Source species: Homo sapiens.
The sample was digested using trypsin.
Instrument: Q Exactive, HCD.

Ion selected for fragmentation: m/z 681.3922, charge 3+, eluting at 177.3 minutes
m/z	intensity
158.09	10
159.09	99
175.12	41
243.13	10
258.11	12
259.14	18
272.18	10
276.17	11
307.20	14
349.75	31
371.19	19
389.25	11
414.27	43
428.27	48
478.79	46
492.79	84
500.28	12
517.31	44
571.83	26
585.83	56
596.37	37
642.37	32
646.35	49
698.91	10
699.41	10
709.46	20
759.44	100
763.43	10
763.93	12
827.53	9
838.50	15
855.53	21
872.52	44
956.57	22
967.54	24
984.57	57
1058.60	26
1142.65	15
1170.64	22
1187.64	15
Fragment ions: y1 +R (175.12), y2 +T (276.17), y3 +L (389.25), y4 +Q (517.31), y5 +E (646.35), y6 +L (759.44), y7 +I (872.52), y8 +W (1058.60), y9 +E (1187.64), b3^2+ +(+229.16)-RLN (307.20), b5 +LE (855.53), b5^2+ (428.27), b6 +E (984.57), b6^2+ (492.79), b7 +W (1170.64), b7^2+ (585.83), b8^2+ +I (642.37), b9^2+ +L (698.91), b10^2+ +E (763.43), y1-17 (158.09), y2-17 (259.14), y4-17 (500.28), b3-17 (596.37), b4-17 (709.46), b5-17 (838.50), b6-17 (967.54), a5 (827.53), a6 (956.57), a7 (1142.65), internal LE (243.13), internal EQ (258.11), internal LEQ (371.19), Imm-W (159.09), b9^2+ iso1 (699.41), b10^2+ iso1 (763.93)
First choice: (+229.16)-RLNLEEWILEQLTR (confidence 99%)
Modified residues: a TMT 6/10/11-plex tag on the N-terminus
Precursor error: +1.2 ppm
Backbone bonds with an ion: 10 of 13
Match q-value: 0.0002
Protein match: Protein phosphatase 1 regulatory subunit 14B (PPP1R14B, Q96C90)
Position in protein: 68-81
Taxon: Homo sapiens
Neutral mass: 2041.155 Da
Residues whose order the peaks leave open: R1-N3, L4-E5